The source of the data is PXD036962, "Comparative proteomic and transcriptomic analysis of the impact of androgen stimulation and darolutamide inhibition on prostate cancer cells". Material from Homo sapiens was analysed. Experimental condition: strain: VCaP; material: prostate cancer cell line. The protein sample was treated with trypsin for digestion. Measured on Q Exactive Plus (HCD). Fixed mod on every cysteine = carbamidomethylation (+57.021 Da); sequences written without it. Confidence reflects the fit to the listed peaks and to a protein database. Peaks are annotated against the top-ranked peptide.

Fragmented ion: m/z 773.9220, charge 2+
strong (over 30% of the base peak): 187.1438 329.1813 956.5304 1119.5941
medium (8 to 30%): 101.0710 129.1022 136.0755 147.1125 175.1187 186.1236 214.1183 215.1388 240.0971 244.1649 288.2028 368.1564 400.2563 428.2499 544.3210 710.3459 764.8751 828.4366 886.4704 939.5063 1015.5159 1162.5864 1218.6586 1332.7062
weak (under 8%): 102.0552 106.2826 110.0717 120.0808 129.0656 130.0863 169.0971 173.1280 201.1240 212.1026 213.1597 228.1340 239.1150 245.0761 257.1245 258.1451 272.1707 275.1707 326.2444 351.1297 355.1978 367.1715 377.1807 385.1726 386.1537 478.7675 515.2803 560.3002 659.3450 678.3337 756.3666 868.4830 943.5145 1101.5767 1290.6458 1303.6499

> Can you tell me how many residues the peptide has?
A total of 13 residues.

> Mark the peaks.
147.1125 [y1], 244.1649 [y2], 956.5304 [y8], 478.7675 [y8^2+], 1119.5941 [y9], 560.3002 [y9^2+], 1218.6586 [y10], 1332.7062 [y11], 215.1388 [b2], 329.1813 [b3], 428.2499 [b4], 129.1022 [y1-H2O], 130.0863 [y1-NH3], 939.5063 [y8-NH3], 1101.5767 [y9-H2O], 187.1438 [a2], 400.2563 [a4], 186.1236 [int(NV-CO)], 212.1026 [int(PN)], 214.1183 [int(NV)], 228.1340 [int(IN)], 377.1807 [int(NVY)], 120.0808 [Imm-F], 136.0755 [Imm-Y]

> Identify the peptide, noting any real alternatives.
TINVYPNFRPTPK
Certainty: almost certain, 99%

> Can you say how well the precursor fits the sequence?
The error is -0.6 ppm relative to the theoretical m/z of 773.9225.